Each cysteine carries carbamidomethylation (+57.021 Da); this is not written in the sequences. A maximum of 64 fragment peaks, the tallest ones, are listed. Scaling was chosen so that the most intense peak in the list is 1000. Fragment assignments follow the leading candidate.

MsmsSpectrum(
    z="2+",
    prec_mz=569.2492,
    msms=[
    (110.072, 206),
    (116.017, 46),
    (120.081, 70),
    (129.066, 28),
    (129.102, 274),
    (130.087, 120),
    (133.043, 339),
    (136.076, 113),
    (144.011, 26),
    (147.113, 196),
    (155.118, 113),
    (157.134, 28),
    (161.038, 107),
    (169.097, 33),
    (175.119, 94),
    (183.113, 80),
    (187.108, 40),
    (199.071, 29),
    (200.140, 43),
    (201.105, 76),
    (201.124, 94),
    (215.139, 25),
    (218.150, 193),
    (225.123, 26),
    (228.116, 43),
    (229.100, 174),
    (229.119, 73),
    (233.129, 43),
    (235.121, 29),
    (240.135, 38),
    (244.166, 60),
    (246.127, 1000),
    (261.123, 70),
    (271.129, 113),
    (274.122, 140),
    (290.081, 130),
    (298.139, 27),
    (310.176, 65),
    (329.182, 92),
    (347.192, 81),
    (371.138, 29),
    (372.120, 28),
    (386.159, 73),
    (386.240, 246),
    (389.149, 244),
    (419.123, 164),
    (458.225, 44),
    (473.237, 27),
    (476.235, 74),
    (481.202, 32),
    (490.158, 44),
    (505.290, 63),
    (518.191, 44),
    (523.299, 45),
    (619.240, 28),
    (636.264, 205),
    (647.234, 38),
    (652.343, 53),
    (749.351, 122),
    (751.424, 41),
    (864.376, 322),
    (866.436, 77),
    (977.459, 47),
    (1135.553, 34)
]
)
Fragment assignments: 147.113 y1 | 218.150 y2 | 347.192 y3 | 476.235 y4 | 636.264 y5 | 749.351 y6 | 864.376 y7 | 977.459 y8 | 274.122 b2 | 389.149 b3 | 129.102 y1-H2O | 130.087 y1-NH3 | 200.140 y2-H2O | 201.124 y2-NH3 | 329.182 y3-H2O | 458.225 y4-H2O | 619.240 y5-NH3 | 371.138 b3-H2O | 133.043 a1 | 246.127 a2 | 229.119 int(LD) | 290.081 int(CE) | 419.123 int(CEE) | 490.158 int(CEEA) | 518.191 int(DICE)
ID: CLDICEEAK (99%)
Formula: C45H76N12O18S2 | Theoretical neutral mass: 1136.4842 Da | Bonds covered: 8 of 8 | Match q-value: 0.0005 | Neutral mass: 1136.484 Da | Residues the ladder does not order: none

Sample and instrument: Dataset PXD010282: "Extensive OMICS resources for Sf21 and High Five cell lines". Species in the dataset: Spodoptera frugiperda and Trichoplusia ni. Sample details: strain: Sf21; material: cells; extract: tryptic peptides, high pH reversed-phase prefractionated; method: MaxQuant Andromeda peak list, HCD FTMS. Protein digestion was performed with trypsin. Fragment peaks have been charge-reduced to 1+ wherever their charge could be determined.